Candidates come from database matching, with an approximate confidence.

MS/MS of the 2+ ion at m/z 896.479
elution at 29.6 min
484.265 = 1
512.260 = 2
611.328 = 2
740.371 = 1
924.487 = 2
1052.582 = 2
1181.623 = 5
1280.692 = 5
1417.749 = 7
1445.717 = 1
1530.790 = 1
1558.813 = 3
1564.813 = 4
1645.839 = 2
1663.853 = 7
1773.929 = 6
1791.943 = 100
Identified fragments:
ion	m/z
y8	924.487
y9 +K	1052.582
y10 +E	1181.623
y11 +V	1280.692
y12 +H	1417.749
y13 +F	1564.813
b5	512.260
b6 +V	611.328
b7 +E	740.371
b13	1445.717
b14 +I	1558.813
b15 +S	1645.839
a5	484.265
precursor	1791.943
Possible sequences:
1. AGVFHVEKNGRYSISK: almost certain
Explained intensity: 91%; Measured neutral mass: 1790.943 Da

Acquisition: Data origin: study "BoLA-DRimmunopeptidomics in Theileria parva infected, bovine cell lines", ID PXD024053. The sample derives from Bos taurus. Immunopeptidomics of Theileria parva-infected bovine lymphocyte cell lines with defined BoLA genotypes, to identify parasite peptides presented by BoLA-I and BoLA-DR as candidate T-cell antigens. These runs hold BoLA-DR (ILA-21) eluted peptides from individual cell lines, split into pooled odd and even HPLC fractions. No protease was added before measurement.